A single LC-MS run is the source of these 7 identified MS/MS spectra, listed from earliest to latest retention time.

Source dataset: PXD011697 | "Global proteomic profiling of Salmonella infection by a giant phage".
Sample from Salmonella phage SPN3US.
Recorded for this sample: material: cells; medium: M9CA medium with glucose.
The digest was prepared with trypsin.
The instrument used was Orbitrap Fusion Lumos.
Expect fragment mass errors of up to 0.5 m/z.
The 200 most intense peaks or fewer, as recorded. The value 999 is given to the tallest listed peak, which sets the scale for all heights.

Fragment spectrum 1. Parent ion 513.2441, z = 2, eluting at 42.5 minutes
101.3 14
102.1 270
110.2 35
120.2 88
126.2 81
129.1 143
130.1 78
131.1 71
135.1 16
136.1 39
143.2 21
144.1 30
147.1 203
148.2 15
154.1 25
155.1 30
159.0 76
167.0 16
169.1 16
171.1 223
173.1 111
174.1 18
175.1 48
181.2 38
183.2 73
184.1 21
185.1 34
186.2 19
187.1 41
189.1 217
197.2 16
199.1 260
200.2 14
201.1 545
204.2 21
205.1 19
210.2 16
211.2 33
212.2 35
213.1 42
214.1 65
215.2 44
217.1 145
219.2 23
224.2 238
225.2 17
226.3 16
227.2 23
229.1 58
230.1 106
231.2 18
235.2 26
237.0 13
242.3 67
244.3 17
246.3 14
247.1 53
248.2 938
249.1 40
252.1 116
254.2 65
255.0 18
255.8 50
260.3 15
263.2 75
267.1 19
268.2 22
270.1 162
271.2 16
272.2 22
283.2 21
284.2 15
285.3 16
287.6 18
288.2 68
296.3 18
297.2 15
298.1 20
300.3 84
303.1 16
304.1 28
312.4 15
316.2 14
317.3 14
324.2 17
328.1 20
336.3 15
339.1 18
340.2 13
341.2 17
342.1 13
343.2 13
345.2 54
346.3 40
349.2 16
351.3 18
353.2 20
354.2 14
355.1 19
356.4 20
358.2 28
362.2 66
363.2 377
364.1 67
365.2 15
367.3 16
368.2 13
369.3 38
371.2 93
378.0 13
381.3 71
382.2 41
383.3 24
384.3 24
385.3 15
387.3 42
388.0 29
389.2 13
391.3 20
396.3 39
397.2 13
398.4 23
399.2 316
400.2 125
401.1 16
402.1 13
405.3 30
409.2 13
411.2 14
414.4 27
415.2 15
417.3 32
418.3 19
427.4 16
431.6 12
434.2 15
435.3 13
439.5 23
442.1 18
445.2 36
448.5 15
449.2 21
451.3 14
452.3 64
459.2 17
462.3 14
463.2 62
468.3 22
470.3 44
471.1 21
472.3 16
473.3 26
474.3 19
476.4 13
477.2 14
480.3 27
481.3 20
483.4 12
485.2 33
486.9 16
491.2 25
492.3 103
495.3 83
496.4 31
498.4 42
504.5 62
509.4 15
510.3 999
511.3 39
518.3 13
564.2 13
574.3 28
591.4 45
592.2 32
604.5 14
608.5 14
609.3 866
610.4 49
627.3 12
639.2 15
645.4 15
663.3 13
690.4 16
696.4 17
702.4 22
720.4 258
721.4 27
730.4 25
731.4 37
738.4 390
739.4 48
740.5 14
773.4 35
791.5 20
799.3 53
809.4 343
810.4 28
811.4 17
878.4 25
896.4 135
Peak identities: 147.1 y1 | 248.2 y2 | 363.2 y3 | 510.3 y4 | 609.3 y5 | 738.4 y6 | 809.4 y7 | 896.4 y8 | 217.1 b2 | 288.2 b3 | 417.3 b4 | 129.1 y1-H2O | 230.1 y2-H2O | 345.2 y3-H2O | 492.3 y4-H2O | 720.4 y6-H2O | 878.4 y8-H2O | 199.1 b2-H2O | 270.1 b3-H2O | 399.2 b4-H2O | 102.1 a1 | 189.1 a2 | 120.2 Imm-F | 364.1 y3 isotope | 511.3 y4 isotope | 610.4 y5 isotope | 721.4 y6-H2O isotope | 739.4 y6 isotope | 810.4 y7 isotope
Candidate peptides:
1) ESAEVFDTK: high, 99%
Molecular formula: C44H68N10O18
Intensity explained: 53%
Backbone bonds with an ion: 8 of 8

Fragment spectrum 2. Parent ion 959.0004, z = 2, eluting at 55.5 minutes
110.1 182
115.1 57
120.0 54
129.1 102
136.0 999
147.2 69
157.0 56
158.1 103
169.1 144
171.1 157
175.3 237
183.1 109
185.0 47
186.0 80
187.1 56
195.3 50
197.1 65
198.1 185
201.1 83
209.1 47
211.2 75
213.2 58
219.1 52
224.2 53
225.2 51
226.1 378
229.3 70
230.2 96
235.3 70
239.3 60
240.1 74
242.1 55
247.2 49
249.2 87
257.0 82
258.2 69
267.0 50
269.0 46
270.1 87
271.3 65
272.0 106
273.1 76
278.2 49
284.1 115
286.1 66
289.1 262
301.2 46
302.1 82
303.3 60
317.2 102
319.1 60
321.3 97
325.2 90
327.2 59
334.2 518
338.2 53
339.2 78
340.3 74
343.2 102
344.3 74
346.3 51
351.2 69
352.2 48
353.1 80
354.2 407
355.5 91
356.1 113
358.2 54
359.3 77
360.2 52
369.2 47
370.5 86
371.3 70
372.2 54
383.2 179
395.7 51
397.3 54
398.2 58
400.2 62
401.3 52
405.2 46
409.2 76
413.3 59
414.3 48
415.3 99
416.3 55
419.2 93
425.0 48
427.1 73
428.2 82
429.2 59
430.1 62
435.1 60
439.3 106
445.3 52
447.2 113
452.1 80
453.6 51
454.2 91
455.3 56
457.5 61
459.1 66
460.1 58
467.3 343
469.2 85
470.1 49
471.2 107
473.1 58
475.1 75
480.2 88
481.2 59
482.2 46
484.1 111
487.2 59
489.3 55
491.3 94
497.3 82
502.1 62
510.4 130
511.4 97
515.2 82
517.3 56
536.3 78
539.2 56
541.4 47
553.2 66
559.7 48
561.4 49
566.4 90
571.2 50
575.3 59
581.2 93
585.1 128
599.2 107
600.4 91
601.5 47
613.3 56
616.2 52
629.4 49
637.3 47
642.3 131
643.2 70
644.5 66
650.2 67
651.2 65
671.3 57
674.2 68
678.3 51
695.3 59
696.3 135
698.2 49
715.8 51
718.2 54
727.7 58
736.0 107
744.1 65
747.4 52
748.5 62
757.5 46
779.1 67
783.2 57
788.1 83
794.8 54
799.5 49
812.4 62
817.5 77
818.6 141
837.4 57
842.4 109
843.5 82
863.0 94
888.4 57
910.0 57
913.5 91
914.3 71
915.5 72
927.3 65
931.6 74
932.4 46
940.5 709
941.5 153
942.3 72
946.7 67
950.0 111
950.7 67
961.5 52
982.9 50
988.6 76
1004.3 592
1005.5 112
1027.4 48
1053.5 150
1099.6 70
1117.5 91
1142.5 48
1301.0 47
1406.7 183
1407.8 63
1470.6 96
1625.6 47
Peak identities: 454.2 y8++ | 1004.3 y9 | 1117.5 y10 | 1470.6 y13 | 736.0 y13++ | 171.1 b2 | 334.2 b3 | 447.2 b4 | 913.5 b8 | 157.0 y1-H2O | 158.1 y1-NH3 | 358.2 y3-NH3 | 1099.6 y10-H2O | 419.2 a4 | 950.0 p-H2O++ | 136.0 Imm-Y | 1005.5 y9 isotope
Candidate peptides:
1) VAYLPQQLPQAEGM[Oxidation]TVR: fairly high, 90%
Molecular formula: C84H137N23O26S
Intensity explained: 19%
Backbone bonds with an ion: 6 of 16

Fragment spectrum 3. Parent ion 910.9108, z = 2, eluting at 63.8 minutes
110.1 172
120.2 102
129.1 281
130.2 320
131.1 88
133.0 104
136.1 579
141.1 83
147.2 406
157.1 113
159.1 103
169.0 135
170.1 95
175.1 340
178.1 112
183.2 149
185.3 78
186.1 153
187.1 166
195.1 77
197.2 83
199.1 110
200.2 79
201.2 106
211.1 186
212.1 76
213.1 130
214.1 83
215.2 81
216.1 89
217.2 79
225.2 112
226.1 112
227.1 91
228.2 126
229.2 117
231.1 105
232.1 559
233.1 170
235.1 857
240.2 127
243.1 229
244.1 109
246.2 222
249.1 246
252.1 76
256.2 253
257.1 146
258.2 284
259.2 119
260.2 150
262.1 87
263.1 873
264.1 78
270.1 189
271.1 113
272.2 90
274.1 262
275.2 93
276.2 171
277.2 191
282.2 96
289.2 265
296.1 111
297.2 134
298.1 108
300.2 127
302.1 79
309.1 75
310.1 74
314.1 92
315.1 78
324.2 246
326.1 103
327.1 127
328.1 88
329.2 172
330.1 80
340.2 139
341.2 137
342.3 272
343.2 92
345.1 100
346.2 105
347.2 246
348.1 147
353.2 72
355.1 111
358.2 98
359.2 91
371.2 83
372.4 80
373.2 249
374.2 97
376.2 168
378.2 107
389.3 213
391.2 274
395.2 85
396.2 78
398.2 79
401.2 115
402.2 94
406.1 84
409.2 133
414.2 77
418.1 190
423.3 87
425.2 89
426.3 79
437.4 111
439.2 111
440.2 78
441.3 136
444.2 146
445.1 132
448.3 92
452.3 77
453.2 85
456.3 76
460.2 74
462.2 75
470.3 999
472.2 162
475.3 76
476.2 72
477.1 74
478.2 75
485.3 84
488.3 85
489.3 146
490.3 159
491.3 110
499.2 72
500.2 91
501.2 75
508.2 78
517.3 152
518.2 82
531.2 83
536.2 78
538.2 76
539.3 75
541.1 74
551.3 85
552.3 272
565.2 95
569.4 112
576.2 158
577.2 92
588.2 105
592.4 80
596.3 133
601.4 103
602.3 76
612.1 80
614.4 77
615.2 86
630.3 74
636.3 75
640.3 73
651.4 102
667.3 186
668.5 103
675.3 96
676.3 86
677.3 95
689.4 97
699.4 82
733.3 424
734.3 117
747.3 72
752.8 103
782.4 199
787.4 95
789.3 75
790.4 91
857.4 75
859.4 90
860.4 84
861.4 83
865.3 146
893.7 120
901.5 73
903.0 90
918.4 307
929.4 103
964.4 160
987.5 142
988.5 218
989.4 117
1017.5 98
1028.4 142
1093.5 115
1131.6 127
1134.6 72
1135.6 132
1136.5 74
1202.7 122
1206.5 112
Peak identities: 147.2 y1 | 276.2 y2 | 389.3 y3 | 552.3 y4 | 667.3 y5 | 782.4 y6 | 929.4 y7 | 1028.4 y8 | 263.1 b2 | 376.2 b3 | 536.2 b4 | 358.2 b3-H2O | 235.1 a2 | 508.2 a4 | 636.3 a5 | 136.1 Imm-Y | 668.5 y5 isotope
Candidate peptides:
1) VYIC[Carbamidomethyl]QEVM[Oxidation]DDYLEK: high, 99%
Molecular formula: C79H121N17O28S2
Intensity explained: 16%
Backbone bonds with an ion: 11 of 13

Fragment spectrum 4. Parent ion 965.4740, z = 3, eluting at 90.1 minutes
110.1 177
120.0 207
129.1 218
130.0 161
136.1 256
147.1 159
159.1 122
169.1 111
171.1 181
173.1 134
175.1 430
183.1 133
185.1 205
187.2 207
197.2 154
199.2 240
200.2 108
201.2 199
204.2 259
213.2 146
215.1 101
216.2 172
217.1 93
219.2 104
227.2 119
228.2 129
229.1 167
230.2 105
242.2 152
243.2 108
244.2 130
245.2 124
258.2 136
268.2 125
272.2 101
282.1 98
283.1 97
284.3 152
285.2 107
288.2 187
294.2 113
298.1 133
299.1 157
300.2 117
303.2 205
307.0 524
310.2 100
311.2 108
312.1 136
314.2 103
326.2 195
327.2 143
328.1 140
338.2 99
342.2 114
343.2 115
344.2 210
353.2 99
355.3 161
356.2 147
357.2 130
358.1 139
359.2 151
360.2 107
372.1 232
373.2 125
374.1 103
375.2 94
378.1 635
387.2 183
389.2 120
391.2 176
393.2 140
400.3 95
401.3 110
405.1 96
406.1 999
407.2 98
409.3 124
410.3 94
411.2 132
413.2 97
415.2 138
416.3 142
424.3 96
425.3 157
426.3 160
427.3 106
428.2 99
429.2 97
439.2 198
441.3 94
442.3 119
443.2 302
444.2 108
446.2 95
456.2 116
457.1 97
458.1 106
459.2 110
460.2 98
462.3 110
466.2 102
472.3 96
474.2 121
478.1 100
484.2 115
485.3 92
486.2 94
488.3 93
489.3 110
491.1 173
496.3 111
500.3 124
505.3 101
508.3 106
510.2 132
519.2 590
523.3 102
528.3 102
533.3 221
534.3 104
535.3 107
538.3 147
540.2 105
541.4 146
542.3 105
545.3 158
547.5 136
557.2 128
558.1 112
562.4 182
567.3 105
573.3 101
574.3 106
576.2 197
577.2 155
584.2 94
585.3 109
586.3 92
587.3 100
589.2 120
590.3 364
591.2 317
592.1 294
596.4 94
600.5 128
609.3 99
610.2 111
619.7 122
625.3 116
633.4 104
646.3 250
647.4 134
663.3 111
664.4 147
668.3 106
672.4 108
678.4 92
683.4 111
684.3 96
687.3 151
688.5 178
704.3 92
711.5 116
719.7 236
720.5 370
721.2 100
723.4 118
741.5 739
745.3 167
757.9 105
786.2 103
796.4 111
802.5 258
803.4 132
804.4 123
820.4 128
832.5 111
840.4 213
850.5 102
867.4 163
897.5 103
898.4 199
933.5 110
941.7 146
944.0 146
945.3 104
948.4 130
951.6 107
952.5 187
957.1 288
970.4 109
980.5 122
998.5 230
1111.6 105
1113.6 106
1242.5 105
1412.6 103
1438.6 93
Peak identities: 175.1 y1 | 288.2 y2 | 533.3 y4 | 646.3 y5 | 802.5 y7 | 372.1 b3 | 443.2 b4 | 590.3 b5 | 687.3 b6 | 897.5 b8 | 998.5 b9 | 664.4 b13++ | 401.3 y3-H2O | 980.5 b9-H2O | 110.1 Imm-H | 120.0 Imm-F | 136.1 Imm-Y | 444.2 b4 isotope | 534.3 y4 isotope | 647.4 y5 isotope | 803.4 y7 isotope
Candidate peptides:
1) AYHAFPPLTNSAGEPTGAM[Oxidation]YGVLNMLR: high, 99%
Molecular formula: C129H196N34O38S2
Intensity explained: 14%
Backbone bonds with an ion: 12 of 26

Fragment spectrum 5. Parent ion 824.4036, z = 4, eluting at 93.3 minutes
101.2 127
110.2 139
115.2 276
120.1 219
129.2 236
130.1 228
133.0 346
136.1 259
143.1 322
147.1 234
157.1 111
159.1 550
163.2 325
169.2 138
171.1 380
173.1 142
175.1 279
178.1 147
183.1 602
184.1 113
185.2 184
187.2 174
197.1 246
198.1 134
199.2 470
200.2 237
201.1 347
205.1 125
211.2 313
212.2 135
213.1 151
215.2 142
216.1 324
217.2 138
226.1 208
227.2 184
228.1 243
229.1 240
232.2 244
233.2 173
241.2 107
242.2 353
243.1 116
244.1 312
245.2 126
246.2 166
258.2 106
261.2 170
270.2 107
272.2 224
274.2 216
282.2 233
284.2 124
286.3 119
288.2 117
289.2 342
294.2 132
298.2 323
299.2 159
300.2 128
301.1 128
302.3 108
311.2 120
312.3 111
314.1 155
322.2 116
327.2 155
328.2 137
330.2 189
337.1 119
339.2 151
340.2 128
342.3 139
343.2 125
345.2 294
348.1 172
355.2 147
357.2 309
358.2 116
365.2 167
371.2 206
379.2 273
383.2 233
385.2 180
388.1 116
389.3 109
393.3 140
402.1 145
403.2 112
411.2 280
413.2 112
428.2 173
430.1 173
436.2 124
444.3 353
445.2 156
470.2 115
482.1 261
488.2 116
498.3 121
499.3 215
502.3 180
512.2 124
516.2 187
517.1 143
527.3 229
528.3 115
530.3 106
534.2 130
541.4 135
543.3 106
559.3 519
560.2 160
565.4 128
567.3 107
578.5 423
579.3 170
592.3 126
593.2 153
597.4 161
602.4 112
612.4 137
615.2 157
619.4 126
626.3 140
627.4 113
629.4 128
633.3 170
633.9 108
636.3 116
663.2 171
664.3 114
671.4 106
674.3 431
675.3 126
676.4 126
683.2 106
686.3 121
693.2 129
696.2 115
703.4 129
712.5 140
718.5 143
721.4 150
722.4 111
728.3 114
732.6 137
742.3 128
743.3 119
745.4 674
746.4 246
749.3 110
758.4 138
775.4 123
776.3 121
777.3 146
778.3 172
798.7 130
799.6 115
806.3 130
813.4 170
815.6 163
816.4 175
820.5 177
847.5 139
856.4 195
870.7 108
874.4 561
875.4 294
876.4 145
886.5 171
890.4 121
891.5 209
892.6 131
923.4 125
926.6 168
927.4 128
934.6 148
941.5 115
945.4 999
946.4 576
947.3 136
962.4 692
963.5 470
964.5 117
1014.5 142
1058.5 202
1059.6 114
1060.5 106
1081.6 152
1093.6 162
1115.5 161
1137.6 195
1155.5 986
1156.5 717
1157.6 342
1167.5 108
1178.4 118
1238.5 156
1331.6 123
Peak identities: 175.1 y1 | 232.2 y2 | 345.2 y3 | 444.3 y4 | 559.3 y5 | 674.3 y6 | 745.4 y7 | 874.4 y8 | 945.4 y9 | 1058.5 y10 | 1155.5 y11 | 578.5 y11++ | 143.1 b2 | 242.2 b3 | 371.2 b4 | 428.2 b5 | 527.3 b6 | 626.3 b7 | 962.4 b11 | 926.6 b18++ | 327.2 y3-H2O | 856.4 y8-H2O | 816.4 b9-H2O | 891.5 b10 or y16-H2O++ | 136.1 Imm-Y | 159.1 Imm-W | 560.2 y5 isotope | 675.3 y6 isotope | 746.4 y7 isotope | 875.4 y8 isotope | 946.4 y9 isotope | 963.5 b11 isotope | 1156.5 y11 isotope
Candidate peptides:
1) AAVEGVVAHGAPYSWENLC[Carbamidomethyl]QPLAEADDVLGR: high, 99%
Molecular formula: C144H220N40O47S
Intensity explained: 31%
Backbone bonds with an ion: 19 of 30

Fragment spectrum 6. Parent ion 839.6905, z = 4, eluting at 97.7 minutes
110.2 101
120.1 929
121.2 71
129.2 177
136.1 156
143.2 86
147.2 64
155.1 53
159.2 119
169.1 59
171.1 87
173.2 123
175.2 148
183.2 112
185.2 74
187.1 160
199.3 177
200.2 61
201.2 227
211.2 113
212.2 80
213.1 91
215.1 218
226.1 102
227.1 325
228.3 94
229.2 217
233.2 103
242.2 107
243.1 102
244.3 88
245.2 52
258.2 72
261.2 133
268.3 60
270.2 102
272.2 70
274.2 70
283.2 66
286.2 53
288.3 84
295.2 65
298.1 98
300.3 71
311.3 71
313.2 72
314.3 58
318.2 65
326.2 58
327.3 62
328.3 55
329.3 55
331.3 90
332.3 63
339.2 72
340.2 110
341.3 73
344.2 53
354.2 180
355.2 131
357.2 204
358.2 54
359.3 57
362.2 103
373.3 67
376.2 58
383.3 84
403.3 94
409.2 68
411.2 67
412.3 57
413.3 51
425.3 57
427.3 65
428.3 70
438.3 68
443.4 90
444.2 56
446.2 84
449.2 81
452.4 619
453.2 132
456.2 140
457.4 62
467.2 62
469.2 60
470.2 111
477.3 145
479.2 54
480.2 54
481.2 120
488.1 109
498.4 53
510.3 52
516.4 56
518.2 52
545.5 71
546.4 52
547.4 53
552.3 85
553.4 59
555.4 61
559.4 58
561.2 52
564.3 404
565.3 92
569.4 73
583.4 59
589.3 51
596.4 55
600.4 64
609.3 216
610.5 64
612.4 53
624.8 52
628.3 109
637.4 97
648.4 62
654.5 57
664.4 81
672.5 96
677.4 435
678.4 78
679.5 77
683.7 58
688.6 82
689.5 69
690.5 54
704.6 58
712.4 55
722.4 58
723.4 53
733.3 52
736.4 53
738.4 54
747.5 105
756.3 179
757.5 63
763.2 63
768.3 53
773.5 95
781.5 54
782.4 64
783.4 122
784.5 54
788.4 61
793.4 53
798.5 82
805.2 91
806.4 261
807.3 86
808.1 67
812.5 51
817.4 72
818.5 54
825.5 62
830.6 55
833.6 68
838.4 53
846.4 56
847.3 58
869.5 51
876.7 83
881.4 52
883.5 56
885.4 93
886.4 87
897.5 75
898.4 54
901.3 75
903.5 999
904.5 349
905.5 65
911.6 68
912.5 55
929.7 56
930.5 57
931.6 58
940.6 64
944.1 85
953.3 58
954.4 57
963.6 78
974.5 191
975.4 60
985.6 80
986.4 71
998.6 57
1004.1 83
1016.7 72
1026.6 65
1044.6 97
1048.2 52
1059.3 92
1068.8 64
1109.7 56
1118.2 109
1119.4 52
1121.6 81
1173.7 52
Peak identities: 175.2 y1 | 376.2 y3 | 477.3 y4 | 564.3 y5 | 677.4 y6 | 806.4 y7 | 903.5 y8 | 452.4 y8++ | 974.5 y9 | 1121.6 y10 | 229.2 b2 | 300.3 b3 | 357.2 b4 | 456.2 b5 | 569.4 b6 | 812.5 b8 | 940.6 b9 | 1044.6 b19++ | 1118.2 b20++ | 885.4 y8-H2O | 201.2 a2 | 120.1 Imm-F | 136.1 Imm-Y | 565.3 y5 isotope | 678.4 y6 isotope | 807.3 y7 isotope | 904.5 y8 isotope | 975.4 y9 isotope
Candidate peptides:
1) VEAGVIKDQLNQALKPYGYFFAPELSTSNR: high, 99%
Molecular formula: C153H235N39O46
Intensity explained: 33%
Backbone bonds with an ion: 17 of 29

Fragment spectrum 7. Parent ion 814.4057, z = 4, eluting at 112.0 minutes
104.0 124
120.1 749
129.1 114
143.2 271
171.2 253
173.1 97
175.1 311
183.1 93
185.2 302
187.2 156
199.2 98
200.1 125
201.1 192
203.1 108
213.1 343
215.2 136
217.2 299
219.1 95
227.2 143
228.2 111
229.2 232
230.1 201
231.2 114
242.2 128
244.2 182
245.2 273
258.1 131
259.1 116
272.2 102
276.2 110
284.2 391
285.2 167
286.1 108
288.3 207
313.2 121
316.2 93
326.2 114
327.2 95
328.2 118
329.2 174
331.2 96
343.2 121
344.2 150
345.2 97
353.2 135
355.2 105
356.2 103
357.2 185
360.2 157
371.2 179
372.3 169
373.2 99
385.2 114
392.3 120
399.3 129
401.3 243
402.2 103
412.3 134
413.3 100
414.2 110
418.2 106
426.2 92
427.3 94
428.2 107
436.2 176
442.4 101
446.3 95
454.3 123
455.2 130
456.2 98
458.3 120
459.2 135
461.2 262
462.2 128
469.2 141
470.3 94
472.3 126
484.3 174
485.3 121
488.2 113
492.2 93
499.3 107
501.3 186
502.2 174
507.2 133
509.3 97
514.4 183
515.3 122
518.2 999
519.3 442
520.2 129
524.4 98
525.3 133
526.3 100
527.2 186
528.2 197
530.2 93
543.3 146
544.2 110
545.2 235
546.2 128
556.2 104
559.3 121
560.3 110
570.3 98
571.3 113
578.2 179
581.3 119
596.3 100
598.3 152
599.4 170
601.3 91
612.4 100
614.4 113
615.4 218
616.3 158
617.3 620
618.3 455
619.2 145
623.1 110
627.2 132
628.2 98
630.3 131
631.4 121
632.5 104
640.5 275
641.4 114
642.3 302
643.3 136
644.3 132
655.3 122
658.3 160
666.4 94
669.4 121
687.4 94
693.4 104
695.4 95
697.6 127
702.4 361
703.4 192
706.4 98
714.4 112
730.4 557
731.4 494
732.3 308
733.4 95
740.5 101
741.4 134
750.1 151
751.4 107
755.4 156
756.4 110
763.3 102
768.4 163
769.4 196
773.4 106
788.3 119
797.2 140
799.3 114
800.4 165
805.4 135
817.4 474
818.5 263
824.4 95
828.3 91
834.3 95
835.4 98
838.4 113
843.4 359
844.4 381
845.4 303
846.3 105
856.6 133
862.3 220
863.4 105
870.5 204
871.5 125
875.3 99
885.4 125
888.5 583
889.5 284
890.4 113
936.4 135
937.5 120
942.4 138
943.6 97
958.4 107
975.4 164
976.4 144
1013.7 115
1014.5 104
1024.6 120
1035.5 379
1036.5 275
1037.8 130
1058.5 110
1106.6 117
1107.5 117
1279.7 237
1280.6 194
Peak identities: 175.1 y1 | 288.3 y2 | 401.3 y3 | 514.4 y4 | 615.4 y5 | 702.4 y6 | 817.4 y7 | 888.5 y8 | 1035.5 y9 | 518.2 y9++ | 1279.7 y11 | 414.2 b4 | 763.3 b7 | 862.3 b8 | 975.4 b9 | 958.4 b9-NH3 | 104.0 Imm-M | 120.1 Imm-F | 703.4 y6 isotope | 818.5 y7 isotope | 863.4 b8 isotope | 889.5 y8 isotope | 1036.5 y9 isotope | 1280.6 y11 isotope
Candidate peptides:
1) GINESDM[Oxidation]VLMPDASTAVIDPFFADSTLIIR: fairly high, 95%
Molecular formula: C143H228N34O48S2
Intensity explained: 21%
Backbone bonds with an ion: 14 of 29